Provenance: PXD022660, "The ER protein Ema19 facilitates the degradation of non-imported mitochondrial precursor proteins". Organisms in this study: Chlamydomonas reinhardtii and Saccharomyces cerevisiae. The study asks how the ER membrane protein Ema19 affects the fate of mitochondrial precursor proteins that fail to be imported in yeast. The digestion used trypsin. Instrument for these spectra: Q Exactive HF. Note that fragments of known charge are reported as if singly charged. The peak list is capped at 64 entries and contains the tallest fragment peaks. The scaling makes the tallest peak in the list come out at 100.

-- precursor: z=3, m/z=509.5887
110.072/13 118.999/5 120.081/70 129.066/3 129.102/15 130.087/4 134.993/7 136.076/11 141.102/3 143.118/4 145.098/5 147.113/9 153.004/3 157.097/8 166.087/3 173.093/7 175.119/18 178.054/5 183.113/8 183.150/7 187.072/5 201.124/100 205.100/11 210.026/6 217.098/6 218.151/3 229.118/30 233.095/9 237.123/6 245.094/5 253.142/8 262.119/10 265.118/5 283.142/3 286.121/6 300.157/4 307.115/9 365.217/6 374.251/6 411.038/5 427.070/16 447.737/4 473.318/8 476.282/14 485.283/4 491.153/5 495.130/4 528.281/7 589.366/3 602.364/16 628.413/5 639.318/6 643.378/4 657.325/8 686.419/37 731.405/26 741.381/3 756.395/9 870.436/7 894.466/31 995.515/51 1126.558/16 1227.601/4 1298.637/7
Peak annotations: y1 +R (175.119) | y3 +AK (374.251) | y4 +V (473.318) | y5 +E (602.364) | y6 +E (731.405) | y7 +Y (894.466) | y7++ (447.737) | y8 +T (995.515) | y9 +M (1126.558) | y10 +T (1227.601) | y11 +A (1298.637) | b2 +DL (229.118) | b3 +A (300.157) | a2 (201.124) | int. AT-CO (145.098) | int. AT (173.093) | int. TM-CO (205.100) | int. TM (233.095) | int. TY-CO (237.123) | int. TY (265.118) | imm(Y) (136.076)
Leading candidate: DLATMTYEEVAKR, probability 99%
Modified residues: none
Elemental formula: C65H107N17O23S
Monoisotopic mass: 1525.7446 Da
Precursor mass error: -0.2 ppm
Explained intensity: 50%
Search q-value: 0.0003
Organism: Saccharomyces cerevisiae
Residues the ladder does not order: D1-L2, A11-K12